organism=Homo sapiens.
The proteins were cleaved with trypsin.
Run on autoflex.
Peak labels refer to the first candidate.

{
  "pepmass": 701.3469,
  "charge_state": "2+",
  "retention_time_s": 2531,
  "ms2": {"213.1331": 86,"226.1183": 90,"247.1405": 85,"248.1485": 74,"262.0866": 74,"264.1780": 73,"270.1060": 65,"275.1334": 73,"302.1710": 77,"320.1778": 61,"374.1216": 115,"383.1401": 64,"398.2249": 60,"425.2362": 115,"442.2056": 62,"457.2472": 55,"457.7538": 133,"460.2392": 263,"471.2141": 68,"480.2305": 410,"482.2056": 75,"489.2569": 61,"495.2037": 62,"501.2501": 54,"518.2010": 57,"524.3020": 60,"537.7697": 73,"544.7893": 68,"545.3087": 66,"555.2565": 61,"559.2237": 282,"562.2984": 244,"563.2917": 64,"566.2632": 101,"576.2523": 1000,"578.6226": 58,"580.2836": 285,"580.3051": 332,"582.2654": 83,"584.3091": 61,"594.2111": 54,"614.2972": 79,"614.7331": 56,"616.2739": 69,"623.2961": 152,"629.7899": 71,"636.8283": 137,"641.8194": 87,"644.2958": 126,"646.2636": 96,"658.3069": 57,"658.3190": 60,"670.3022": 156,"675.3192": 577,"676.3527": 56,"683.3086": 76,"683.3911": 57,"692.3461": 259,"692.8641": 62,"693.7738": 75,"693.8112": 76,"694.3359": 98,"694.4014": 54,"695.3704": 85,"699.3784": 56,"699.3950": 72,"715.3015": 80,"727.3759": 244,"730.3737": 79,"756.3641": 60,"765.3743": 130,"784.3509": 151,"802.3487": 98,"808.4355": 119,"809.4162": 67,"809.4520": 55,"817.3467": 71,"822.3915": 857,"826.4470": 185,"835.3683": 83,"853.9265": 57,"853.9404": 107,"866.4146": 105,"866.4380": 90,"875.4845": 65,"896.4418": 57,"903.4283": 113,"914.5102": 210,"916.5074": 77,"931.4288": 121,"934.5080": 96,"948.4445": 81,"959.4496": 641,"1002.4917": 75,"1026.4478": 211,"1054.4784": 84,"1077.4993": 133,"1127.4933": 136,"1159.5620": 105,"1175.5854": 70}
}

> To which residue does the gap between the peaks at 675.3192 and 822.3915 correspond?
Subtraction gives 147.0723, which matches the residue mass of phenylalanine (F) (147.0684).

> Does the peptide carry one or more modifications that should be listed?
Yes, specifically carbamidomethylation on C11.

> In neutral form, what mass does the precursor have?
The neutral mass is 1400.679 Da, from (m/z − 1.00728) × 2.

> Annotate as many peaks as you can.
- y5, 576.25
- y6, 675.32
- y7, 822.39
- y8, 959.45
- y8(2+), 480.23
- y10, 1159.56
- y10(2+), 580.28
- y11(2+), 636.83
- b5, 580.31
- b6, 727.38
- b7, 826.45
- b11(2+), 614.30
- y5-NH3, 559.22
- y6-NH3, 658.31
- b4-H2O, 425.24
- b5-H2O, 562.30
- b7-H2O, 808.44
- a3, 302.17
- a6, 699.38
- prec-H2O(2+), 692.35

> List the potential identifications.
* ELSIHFVPGSC[Carbamidomethyl]R (0.99)